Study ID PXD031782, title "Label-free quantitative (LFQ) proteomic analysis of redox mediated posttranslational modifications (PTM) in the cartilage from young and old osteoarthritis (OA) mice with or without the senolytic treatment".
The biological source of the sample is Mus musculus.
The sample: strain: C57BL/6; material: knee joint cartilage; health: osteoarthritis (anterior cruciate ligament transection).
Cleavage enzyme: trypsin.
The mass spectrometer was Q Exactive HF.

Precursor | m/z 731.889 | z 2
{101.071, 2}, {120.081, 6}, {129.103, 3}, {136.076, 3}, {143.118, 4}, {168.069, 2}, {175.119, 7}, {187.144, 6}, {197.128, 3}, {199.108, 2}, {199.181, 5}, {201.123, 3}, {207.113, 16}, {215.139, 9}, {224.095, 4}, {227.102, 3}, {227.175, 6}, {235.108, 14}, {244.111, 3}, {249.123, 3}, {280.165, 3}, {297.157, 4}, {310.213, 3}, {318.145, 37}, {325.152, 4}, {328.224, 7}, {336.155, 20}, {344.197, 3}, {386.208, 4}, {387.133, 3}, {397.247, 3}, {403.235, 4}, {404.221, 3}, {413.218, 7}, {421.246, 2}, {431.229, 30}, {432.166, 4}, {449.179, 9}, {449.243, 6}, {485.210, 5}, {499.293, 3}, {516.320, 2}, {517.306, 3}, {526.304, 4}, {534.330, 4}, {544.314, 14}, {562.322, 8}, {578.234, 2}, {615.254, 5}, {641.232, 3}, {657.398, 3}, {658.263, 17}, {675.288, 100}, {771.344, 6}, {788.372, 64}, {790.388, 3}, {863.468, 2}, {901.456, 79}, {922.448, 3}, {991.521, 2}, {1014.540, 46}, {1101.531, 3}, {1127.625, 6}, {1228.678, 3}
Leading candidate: SFTLLIIPEC(cam)NR - secure
Formula: C65H107N17O19S | Calculated monoisotopic mass: 1461.7650 Da | Intensity explained: 84% | Organism: Mus musculus | Peptide ends: one end was not made by the enzyme
Peak assignments:
{101.071, 2} [unknown], {120.081, 6} [F immonium], {129.103, 3} [unknown], {136.076, 3} [unknown], {143.118, 4} [unknown], {168.069, 2} [unknown], {175.119, 7} [y1], {187.144, 6} [TL-CO internal], {197.128, 3} [TL-H2O internal], {199.108, 2} [PE-CO internal], {199.181, 5} [LL-CO internal], {201.123, 3} [unknown], {207.113, 16} [a2], {215.139, 9} [TL internal], {224.095, 4} [unknown], {227.102, 3} [PE internal], {227.175, 6} [LL internal], {235.108, 14} [b2], {244.111, 3} [unknown], {249.123, 3} [FT internal], {280.165, 3} [unknown], {297.157, 4} [unknown], {310.213, 3} [TLL-H2O internal], {318.145, 37} [b3-H2O], {325.152, 4} [unknown], {328.224, 7} [TLL internal], {336.155, 20} [b3], {344.197, 3} [unknown], {386.208, 4} [unknown], {387.133, 3} [PEC(cam) internal], {397.247, 3} [unknown], {403.235, 4} [unknown], {404.221, 3} [unknown], {413.218, 7} [unknown], {421.246, 2} [a4], {431.229, 30} [b4-H2O], {432.166, 4} [y3-NH3], {449.179, 9} [unknown], {449.243, 6} [b4], {485.210, 5} [unknown], {499.293, 3} [unknown], {516.320, 2} [unknown], {517.306, 3} [unknown], {526.304, 4} [unknown], {534.330, 4} [a5], {544.314, 14} [b5-H2O], {562.322, 8} [b5], {578.234, 2} [y4], {615.254, 5} [unknown], {641.232, 3} [unknown], {657.398, 3} [b6-H2O], {658.263, 17} [y5-NH3], {675.288, 100} [y5], {771.344, 6} [y6-NH3], {788.372, 64} [y6], {790.388, 3} [unknown], {863.468, 2} [unknown], {901.456, 79} [y7], {922.448, 3} [unknown], {991.521, 2} [unknown], {1014.540, 46} [y8], {1101.531, 3} [unknown], {1127.625, 6} [y9], {1228.678, 3} [y10]